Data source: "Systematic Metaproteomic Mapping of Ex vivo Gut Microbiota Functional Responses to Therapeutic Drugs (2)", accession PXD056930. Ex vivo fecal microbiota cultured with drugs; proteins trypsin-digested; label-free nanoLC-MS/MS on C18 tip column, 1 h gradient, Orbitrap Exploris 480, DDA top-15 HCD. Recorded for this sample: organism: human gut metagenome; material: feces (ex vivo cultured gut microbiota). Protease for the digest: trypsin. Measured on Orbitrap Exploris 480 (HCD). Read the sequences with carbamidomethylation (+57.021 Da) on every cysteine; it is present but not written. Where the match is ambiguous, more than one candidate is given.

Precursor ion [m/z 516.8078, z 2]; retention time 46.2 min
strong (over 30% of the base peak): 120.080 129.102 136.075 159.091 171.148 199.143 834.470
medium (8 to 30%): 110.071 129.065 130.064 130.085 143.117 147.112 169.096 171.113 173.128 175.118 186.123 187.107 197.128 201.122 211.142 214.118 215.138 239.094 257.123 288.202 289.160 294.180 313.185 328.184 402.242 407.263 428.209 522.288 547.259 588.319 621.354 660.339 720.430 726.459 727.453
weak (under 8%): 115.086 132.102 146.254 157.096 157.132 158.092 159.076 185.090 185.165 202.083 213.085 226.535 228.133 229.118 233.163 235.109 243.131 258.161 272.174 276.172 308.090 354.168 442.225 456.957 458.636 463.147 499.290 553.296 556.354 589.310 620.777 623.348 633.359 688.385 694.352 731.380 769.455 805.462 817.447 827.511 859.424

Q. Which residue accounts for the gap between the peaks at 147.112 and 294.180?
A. It works out to 147.068, which fits phenylalanine (F) (residue mass 147.068).

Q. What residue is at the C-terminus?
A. Lysine, K.

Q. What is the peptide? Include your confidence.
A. {"VVNVVDLFK": 0.99}

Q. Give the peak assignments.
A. y1+ +K (147.112); y2+ +F (294.180); y3+ +L (407.263); y4+ +D (522.288); y5+ +V (621.354); y6+ +V (720.430); y7+ +N (834.470); b2+ +VV (199.143); b3+ +N (313.185); y1-H2O+ (129.102); y1-NH3+ (130.085); y2-H2O+ (276.172); y7-NH3+ (817.447); a2+ (171.148); int. VDL (328.184); int. NVVD (428.209); imm F (120.080)

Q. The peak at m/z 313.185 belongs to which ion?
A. The signal at m/z 313.185 corresponds to b3+, namely the first 3 residues (VVN), charge 1+.

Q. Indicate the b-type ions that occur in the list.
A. b2 and b3.

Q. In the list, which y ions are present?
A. y1, y2, y3, y4, y5, y6 and y7.